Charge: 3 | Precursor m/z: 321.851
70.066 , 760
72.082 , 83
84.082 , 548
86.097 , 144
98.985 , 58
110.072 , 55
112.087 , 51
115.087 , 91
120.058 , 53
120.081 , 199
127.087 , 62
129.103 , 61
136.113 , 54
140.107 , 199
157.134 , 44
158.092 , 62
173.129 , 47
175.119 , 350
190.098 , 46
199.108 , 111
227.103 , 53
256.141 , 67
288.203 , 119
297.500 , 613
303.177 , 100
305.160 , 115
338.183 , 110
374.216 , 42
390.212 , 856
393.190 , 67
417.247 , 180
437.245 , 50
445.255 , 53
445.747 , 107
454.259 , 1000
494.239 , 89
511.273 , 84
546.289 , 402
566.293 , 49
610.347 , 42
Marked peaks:
175.119,y(1) +R
338.183,y(2) +Y
437.245,y(3) +V
566.293,y(4) +E
158.092,y(1)-NH3
127.087,b(2)-NH3++
72.082,imm. V
86.097,imm. L/I
112.087,imm. R-NH3
Possible peptides: {"RLQEVYR": "90%"}
Formula: C42H70N14O12
Matched intensity: 13%
Cleavages seen: 4 of 6
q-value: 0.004
From protein: Coiled-coil domain-containing protein 187 (CCDC187, A0A096LP49)
Residues: 671-677
Species: Homo sapiens
Measured neutral mass: 962.531 Da
Order taken from the database: R1-Q3

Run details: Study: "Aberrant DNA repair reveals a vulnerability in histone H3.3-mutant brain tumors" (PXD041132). The biological material was derived from Homo sapiens. Conditions of this sample: strain: U2OS; material: cells (histone gel bands from total extract). Proteolysis was carried out with trypsin. Spectra were recorded on Q Exactive HF using HCD fragmentation.